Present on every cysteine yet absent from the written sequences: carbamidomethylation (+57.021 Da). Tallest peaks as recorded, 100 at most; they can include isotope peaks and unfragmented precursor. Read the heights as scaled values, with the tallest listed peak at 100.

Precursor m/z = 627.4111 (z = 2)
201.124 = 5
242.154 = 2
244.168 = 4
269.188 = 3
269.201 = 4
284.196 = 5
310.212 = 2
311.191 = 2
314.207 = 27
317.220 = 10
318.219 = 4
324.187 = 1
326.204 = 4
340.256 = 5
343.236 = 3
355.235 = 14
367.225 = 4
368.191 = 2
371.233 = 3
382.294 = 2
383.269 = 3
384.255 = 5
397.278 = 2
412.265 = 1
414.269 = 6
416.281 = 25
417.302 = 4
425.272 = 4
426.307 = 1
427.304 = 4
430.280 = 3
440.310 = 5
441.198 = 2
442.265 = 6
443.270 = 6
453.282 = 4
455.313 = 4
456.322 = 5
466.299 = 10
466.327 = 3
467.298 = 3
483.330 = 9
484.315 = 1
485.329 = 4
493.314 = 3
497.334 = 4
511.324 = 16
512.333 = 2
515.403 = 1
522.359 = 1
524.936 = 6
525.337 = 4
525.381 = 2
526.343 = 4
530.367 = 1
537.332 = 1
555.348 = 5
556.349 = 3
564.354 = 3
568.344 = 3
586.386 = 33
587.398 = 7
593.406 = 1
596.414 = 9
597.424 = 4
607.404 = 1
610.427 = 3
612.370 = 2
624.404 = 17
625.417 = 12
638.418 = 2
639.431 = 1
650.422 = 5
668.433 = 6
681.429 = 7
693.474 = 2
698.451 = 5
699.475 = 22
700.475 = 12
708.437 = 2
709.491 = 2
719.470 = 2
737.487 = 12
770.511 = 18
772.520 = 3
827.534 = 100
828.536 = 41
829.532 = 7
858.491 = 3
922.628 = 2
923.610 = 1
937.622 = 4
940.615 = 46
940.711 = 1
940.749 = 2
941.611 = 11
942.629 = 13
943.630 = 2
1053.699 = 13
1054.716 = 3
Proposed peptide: SIILGAIGLVLGK
Confidence: firm
Modified residues: none | Chemical formula: C59H108N14O15 | Precursor error: -3.4 ppm | Bond coverage: 8 of 12 | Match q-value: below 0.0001 | Order not shown by the fragments: S1-I2, G8-L9, L11-K13
Peak identities: 317.220 y3, 416.281 y4, 586.386 y6, 699.475 y7, 770.511 y8, 827.534 y9, 414.269 y9^2+, 940.615 y10, 1053.699 y11, 201.124 b2, 314.207 b3, 484.315 b5, 555.348 b6, 668.433 b7, 466.299 b5-H2O, 650.422 b7-H2O, 284.196 int. ILG, 340.256 int. IIL, 355.235 int. ILGA, 397.278 int. IILG, 467.298 b5-H2O isotope, 556.349 b6 isotope, 700.475 y7 isotope, 828.536 y9 isotope, 829.532 y9 2nd isotope, 941.611 y10 isotope

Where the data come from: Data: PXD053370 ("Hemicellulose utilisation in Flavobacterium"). Biological source: Flavobacterium sp. F52. Sample conditions: material: whole cells; medium: minimal A medium with glucose. The peptides come from proteins digested with trypsin. The mass spectrometer used for acquisition was Orbitrap Fusion.